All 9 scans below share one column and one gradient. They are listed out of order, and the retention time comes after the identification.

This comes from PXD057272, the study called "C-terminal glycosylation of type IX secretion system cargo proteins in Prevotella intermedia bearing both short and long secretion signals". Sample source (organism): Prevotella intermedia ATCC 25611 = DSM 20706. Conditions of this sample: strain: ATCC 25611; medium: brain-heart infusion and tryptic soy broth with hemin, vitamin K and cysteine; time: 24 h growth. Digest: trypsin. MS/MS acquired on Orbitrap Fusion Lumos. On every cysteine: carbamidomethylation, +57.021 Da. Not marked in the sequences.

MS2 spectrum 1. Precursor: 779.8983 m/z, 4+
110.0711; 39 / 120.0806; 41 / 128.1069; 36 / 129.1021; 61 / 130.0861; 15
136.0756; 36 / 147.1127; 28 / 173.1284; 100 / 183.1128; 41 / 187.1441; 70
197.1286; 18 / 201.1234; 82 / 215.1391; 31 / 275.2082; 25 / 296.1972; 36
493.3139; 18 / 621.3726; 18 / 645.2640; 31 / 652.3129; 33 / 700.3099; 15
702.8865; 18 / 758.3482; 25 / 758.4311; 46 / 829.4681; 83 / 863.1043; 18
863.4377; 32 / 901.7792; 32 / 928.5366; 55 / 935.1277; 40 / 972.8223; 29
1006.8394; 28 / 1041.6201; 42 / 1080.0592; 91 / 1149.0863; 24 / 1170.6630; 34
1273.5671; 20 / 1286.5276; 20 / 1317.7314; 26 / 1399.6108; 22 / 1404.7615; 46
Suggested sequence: VTLTDGSFHPVDSDQLSFELVAHQAFKK
Estimated confidence: 0.99
Ion assignments:
110.0711  imm(H)
120.0806  imm(F)
129.1021  y1-H2O
130.0861  y1-NH3
147.1127  y1
173.1284  a2
183.1128  b2-H2O
187.1441  int(TL-CO)
197.1286  int(PV)
201.1234  b2
215.1391  int(TL)
275.2082  y2
296.1972  b3-H2O
493.3139  y4
621.3726  y5
702.8865  y12^2
758.4311  y6
829.4681  y7
863.1043  y23^3
863.4377  y23^3 M+1
928.5366  y8
935.1277  y25^3
972.8223  y26^3
1041.6201  y9
1080.0592  y19^2
1170.6630  y10
1317.7314  y11
1404.7615  y12
tR = 43.8 min

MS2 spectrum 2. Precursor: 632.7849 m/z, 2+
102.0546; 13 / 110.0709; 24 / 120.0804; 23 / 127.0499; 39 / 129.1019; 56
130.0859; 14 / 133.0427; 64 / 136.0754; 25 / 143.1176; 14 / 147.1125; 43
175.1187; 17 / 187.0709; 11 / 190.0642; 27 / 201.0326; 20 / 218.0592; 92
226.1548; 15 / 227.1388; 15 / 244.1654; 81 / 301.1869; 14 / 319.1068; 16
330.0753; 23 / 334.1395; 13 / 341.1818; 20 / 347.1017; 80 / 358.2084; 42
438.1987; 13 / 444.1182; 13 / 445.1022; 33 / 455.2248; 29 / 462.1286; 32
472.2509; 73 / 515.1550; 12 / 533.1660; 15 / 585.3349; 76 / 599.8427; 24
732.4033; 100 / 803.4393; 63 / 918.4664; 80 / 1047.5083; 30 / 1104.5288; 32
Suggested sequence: CGEDAFINNPK
Estimated confidence: 0.99
Ion assignments:
102.0546  imm(E)
120.0804  imm(F)
129.1019  y1-H2O
130.0859  y1-NH3
133.0427  a1
147.1125  y1
187.0709  int(GE)
190.0642  a2
218.0592  b2
226.1548  y2-H2O
227.1388  y2-NH3
244.1654  y2
319.1068  a3
334.1395  int(DAF)
341.1818  y3-NH3
347.1017  b3
358.2084  y3
444.1182  b4-H2O
455.2248  y4-NH3
462.1286  b4
472.2509  y4
515.1550  b5-H2O
533.1660  b5
585.3349  y5
732.4033  y6
803.4393  y7
918.4664  y8
1047.5083  y9
1104.5288  y10
tR = 27.9 min

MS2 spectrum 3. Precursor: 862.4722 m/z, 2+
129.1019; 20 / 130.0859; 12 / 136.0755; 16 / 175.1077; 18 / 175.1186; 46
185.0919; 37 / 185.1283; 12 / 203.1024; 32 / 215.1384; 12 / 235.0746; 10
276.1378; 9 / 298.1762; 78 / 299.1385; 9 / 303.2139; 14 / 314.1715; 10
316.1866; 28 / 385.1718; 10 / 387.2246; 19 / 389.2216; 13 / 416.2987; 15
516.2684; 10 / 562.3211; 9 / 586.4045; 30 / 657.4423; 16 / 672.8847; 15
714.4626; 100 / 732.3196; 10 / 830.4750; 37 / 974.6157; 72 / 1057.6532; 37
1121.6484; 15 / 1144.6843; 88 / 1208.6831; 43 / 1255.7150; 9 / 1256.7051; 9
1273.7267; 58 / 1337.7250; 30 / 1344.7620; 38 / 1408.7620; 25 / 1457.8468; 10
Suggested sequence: TTLAESM[Oxidation]LFGAGIIKR
Estimated confidence: 0.99
Ion assignments:
175.1077  a2
175.1186  y1
185.0919  b2-H2O
185.1283  int(LA)
203.1024  b2
215.1384  int(TL)
235.0746  int(SM[Oxidation])
298.1762  b3-H2O
303.2139  y2
314.1715  int(LAE)
316.1866  b3
387.2246  b4
389.2216  int(LFGA)
416.2987  y3
516.2684  b5
586.4045  y5
657.4423  y6
714.4626  y7
732.3196  b7-H2O
830.4750  precursor-CH4SO^2
974.6157  y9
1057.6532  y10-CH4SO
1121.6484  y10
1144.6843  y11-CH4SO
1208.6831  y11
1273.7267  y12-CH4SO
1337.7250  y12
1344.7620  y13-CH4SO
1408.7620  y13
1457.8468  y14-CH4SO
tR = 40.3 min

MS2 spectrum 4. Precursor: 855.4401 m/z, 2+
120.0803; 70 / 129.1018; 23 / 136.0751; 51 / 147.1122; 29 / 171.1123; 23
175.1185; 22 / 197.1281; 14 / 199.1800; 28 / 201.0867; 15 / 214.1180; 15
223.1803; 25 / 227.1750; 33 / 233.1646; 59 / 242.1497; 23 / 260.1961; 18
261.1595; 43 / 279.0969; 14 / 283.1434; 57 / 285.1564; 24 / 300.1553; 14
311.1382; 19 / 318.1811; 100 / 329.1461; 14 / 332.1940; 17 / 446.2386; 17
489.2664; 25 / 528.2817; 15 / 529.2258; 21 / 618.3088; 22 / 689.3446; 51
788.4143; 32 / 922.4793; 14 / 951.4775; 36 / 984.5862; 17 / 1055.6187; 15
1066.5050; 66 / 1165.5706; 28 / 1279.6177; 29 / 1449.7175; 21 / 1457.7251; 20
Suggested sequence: LFGLNVDYVAENDLK
Estimated confidence: 0.99
Ion assignments:
120.0803  imm(F)
129.1018  y1-H2O
136.0751  imm(Y)
147.1122  y1
171.1123  int(GL)
201.0867  int(AE)
214.1180  int(NV)
233.1646  a2
260.1961  y2
261.1595  b2
279.0969  int(DY)
285.1564  int(GLN)
300.1553  int(VAE)
318.1811  b3
329.1461  int(NVD)
489.2664  y4
528.2817  b5-NH3
618.3088  y5
689.3446  y6
788.4143  y7
951.4775  y8
1066.5050  y9
1165.5706  y10
1279.6177  y11
1449.7175  y13
tR = 50.2 min

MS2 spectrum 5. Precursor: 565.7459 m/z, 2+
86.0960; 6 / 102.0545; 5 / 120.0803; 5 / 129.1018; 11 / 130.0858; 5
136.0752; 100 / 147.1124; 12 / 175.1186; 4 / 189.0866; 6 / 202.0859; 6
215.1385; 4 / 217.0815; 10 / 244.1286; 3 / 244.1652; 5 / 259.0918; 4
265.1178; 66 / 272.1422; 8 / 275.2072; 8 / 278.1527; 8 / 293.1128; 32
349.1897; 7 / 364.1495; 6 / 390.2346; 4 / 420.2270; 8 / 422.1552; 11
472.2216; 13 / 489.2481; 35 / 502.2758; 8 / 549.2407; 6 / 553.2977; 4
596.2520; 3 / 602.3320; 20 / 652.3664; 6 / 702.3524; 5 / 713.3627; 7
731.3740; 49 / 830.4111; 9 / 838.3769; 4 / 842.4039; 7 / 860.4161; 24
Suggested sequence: YEEICAAM[Oxidation]K
Estimated confidence: 0.99
Ion assignments:
86.0960  imm(L/I)
102.0545  imm(E)
129.1018  y1-H2O
130.0858  y1-NH3
136.0752  imm(Y)
147.1124  y1
259.0918  int(EE)
265.1178  a2
293.1128  b2
422.1552  b3
596.2520  y5
838.3769  y7
Likely interfering peptide: SEFIVYDKK (2+, m/z 564.80): b2 217.0815, y2 275.2072, b3 364.1495, y3 390.2346, y4 553.2977, y5 652.3664
tR = 27.4 min

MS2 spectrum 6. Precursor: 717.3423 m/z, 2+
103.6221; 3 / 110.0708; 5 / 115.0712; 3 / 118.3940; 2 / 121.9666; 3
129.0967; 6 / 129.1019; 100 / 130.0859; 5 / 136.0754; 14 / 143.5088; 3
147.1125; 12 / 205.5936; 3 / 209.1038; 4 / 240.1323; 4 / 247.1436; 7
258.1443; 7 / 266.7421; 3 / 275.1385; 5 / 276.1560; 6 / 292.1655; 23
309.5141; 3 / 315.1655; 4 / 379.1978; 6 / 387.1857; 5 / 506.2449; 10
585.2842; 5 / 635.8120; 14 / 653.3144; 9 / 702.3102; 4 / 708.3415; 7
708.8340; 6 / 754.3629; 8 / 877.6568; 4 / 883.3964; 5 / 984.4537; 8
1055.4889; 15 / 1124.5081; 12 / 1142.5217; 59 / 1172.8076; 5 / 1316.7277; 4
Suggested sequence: YKSATETFTEEK
Estimated confidence: 0.99
Ion assignments:
129.1019  y1-H2O
130.0859  y1-NH3
136.0754  imm(Y)
147.1125  y1
258.1443  y2-H2O
275.1385  b2-NH3
276.1560  y2
292.1655  b2
379.1978  b3
387.1857  y3-H2O
506.2449  y4
635.8120  y11^2
653.3144  y5
708.3415  precursor-H2O^2
708.8340  precursor-NH3^2
754.3629  y6
883.3964  y7
984.4537  y8
1055.4889  y9
1124.5081  y10-H2O
1142.5217  y10
tR = 23.2 min

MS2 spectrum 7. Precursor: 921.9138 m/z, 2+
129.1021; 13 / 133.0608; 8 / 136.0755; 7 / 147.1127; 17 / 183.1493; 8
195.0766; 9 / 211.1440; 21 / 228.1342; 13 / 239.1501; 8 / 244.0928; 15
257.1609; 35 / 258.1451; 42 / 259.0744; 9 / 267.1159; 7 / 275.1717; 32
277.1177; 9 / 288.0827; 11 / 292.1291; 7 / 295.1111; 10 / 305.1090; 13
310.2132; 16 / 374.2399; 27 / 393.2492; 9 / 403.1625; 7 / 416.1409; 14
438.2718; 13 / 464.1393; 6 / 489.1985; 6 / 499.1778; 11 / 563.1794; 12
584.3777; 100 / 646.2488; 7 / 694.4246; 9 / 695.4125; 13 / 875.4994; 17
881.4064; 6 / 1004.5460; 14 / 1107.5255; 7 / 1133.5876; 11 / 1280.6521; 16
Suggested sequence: GDDQM[Oxidation]FEEYQPLVQK
Estimated confidence: 0.99
Ion assignments:
129.1021  y1-H2O
136.0755  imm(Y)
147.1127  y1
183.1493  int(PL-CO)
211.1440  int(PL)
228.1342  int(VQ)
244.0928  int(DQ)
257.1609  y2-H2O
258.1451  y2-NH3
267.1159  int(M[Oxidation]F-CO)
275.1717  y2
277.1177  int(FE)
288.0827  b3
292.1291  int(YQ)
295.1111  int(M[Oxidation]F)
310.2132  int(PLV)
374.2399  y3
416.1409  b4
438.2718  int(QPLV)
499.1778  b5-CH4SO
563.1794  b5
584.3777  y5
646.2488  b6-CH4SO
695.4125  y6-NH3
875.4994  y7
1004.5460  y8
1133.5876  y9
1280.6521  y10
tR = 38.2 min

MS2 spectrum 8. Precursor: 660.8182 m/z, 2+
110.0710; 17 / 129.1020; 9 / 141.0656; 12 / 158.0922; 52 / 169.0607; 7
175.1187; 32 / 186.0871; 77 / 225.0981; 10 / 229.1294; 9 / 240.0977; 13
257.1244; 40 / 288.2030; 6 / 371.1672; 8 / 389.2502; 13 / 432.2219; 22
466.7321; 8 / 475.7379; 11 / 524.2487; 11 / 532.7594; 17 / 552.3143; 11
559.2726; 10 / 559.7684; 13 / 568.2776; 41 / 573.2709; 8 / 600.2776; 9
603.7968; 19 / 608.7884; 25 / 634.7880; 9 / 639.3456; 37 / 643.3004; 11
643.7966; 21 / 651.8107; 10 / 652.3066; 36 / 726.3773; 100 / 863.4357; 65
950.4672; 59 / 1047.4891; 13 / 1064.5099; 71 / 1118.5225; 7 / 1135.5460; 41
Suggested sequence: NAANSHSSYTLR
Estimated confidence: 0.99
Ion assignments:
110.0710  imm(H)
158.0922  a2
169.0607  b2-NH3
175.1187  y1
186.0871  b2
225.0981  int(SH)
229.1294  a3
240.0977  b3-NH3
257.1244  b3
288.2030  y2
371.1672  b4
389.2502  y3
432.2219  y7^2
466.7321  y8-H2O^2
475.7379  y8^2
524.2487  y9-NH3^2
532.7594  y9^2
552.3143  y4
559.2726  y10-H2O^2
559.7684  y10-NH3^2
568.2776  y10^2
603.7968  y11^2
639.3456  y5
651.8107  precursor-H2O^2
652.3066  precursor-NH3^2
726.3773  y6
863.4357  y7
950.4672  y8
1047.4891  y9-NH3
1064.5099  y9
1118.5225  y10-NH3
1135.5460  y10
tR = 21.0 min

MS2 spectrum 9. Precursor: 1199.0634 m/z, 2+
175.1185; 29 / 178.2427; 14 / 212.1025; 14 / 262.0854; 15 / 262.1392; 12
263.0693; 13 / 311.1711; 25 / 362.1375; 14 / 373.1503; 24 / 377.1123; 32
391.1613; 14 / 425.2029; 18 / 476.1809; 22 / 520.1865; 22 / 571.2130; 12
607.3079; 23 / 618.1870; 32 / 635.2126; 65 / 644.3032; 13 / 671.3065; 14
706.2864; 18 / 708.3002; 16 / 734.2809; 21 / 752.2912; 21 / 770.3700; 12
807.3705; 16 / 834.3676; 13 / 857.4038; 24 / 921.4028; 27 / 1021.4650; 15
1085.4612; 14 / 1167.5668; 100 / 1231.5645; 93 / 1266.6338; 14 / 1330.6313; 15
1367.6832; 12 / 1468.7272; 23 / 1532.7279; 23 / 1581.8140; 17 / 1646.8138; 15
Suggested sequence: EFNM[Oxidation]DVITTVPNVSYM[Oxidation]VYDK
Estimated confidence: 0.90
Ion assignments:
212.1025  int(PN)
262.0854  int(NM[Oxidation])
262.1392  y2
263.0693  int(M[Oxidation]D)
311.1711  int(VPN)
362.1375  int(M[Oxidation]DV)
373.1503  b3-H2O
377.1123  int(NM[Oxidation]D)
391.1613  b3
425.2029  y3
476.1809  int(NM[Oxidation]DV)
520.1865  b4-H2O
607.3079  y5-CH4SO
635.2126  b5-H2O
671.3065  y5
708.3002  int(PNVSYM[Oxidation])
734.2809  b6-H2O
752.2912  b6
770.3700  y6-CH4SO
834.3676  y6
857.4038  y7-CH4SO
921.4028  y7
1167.5668  y10-CH4SO
1231.5645  y10
1266.6338  y11-CH4SO
1330.6313  y11
1367.6832  y12-CH4SO
1468.7272  y13-CH4SO
1532.7279  y13
1581.8140  y14-CH4SO
tR = 46.8 min